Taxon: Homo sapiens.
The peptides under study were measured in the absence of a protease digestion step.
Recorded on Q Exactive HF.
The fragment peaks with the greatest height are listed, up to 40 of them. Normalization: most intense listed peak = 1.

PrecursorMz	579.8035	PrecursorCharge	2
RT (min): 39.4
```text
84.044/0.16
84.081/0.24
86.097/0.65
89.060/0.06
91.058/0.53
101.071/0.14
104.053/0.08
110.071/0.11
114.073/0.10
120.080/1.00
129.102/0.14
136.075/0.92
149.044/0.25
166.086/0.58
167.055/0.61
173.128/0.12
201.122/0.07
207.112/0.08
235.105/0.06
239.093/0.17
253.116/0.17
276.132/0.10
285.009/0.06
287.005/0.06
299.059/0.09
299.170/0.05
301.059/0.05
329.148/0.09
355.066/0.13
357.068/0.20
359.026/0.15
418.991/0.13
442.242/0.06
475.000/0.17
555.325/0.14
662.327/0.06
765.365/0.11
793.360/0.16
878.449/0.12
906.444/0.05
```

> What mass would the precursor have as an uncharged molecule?
1157.592 Da [(m/z − 1.00728) × 2].

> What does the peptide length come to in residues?
The peptide has 9 residues.

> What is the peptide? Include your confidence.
{"KQNALFQYF": "90%"}

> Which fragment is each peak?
{"84.044": "imm Q-17", "84.081": "imm K-17", "86.097": "imm L/I", "101.071": "imm Q", "120.080": "imm F", "136.075": "imm Y", "166.086": "y1", "276.132": "int. FQ", "299.170": "int. NAL", "329.148": "y2", "442.242": "b4", "555.325": "b5"}